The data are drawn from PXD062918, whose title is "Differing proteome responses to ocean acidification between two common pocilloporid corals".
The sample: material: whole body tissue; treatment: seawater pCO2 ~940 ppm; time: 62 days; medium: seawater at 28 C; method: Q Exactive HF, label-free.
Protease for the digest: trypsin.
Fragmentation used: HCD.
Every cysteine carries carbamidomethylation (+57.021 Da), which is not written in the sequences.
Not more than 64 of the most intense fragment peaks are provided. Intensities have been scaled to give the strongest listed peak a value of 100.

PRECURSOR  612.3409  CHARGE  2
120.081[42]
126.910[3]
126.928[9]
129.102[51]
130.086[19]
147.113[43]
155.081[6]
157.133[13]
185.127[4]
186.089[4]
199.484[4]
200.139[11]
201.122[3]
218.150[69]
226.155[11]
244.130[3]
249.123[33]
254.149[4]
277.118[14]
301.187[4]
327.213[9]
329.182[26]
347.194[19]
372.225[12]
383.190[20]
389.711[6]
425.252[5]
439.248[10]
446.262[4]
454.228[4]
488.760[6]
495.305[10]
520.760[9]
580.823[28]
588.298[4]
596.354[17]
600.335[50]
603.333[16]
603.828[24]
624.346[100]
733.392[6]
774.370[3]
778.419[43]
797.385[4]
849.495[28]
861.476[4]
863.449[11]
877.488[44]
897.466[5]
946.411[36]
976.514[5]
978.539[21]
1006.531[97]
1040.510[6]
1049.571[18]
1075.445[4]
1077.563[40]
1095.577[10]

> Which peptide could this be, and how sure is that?
RGIPAEPGVEAK
Estimated confidence: high

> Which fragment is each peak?
147.11 (y1), 218.15 (y2), 347.19 (y3), 446.26 (y4), 600.34 (y6), 897.47 (y9), 327.21 (b3), 495.31 (b5), 624.35 (b6), 778.42 (b8), 389.71 (b8²⁺), 877.49 (b9), 439.25 (b9²⁺), 1006.53 (b10), 1077.56 (b11), 129.10 (y1-H2O), 130.09 (y1-NH3), 200.14 (y2-H2O), 201.12 (y2-NH3), 329.18 (y3-H2O), 1049.57 (y11-H2O), 596.35 (a6), 849.50 (a9), 978.54 (a10), 603.33 (precursor-H2O²⁺), 603.83 (precursor-NH3²⁺), 155.08 (int PG), 254.15 (int PGV), 383.19 (int EPGV), 454.23 (int PGVEA)

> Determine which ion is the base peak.
The peak at m/z 624.346 is b6: the first 6 residues (RGIPAE), charge 1+.

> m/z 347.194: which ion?
Peak at m/z 347.194, assigned y3: the last 3 residues (EAK), charge 1+.

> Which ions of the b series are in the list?
b3, b5, b6, b8, b9, b10 and b11.